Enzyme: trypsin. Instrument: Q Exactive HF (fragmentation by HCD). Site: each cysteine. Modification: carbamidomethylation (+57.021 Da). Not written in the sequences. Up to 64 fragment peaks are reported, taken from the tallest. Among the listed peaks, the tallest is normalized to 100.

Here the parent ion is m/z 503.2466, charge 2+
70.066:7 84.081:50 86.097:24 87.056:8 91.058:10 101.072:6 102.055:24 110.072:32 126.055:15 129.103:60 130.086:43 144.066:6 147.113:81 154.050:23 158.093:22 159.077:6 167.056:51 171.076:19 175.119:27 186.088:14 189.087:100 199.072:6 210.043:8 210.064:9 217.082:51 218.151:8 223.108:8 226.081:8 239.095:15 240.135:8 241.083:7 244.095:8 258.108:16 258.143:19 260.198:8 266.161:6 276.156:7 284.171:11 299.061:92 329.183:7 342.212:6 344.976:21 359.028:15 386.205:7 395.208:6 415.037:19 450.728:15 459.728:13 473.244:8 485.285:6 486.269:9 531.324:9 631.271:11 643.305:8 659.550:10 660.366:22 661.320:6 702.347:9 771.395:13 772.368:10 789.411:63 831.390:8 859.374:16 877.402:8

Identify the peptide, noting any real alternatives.
SEEERVEK
Chance of being right: 0.99

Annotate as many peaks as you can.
{"147.113": "y1", "276.156": "y2", "531.324": "y4", "266.161": "y4(2+)", "660.366": "y5", "789.411": "y6", "395.208": "y6(2+)", "459.728": "y7(2+)", "217.082": "b2", "631.271": "b5", "859.374": "b7", "129.103": "y1-18", "130.086": "y1-17", "258.143": "y2-18", "771.395": "y6-18", "386.205": "y6-18(2+)", "450.728": "y7-18(2+)", "199.072": "b2-18", "189.087": "a2", "84.081": "immonium K-17", "102.055": "immonium E"}

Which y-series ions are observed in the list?
y1, y2, y4, y5, y6 and y7.

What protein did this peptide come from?
Glycogen debranching enzyme (agl-1, O62334, Caenorhabditis elegans), residues 353 to 360.

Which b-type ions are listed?
b2, b5 and b7.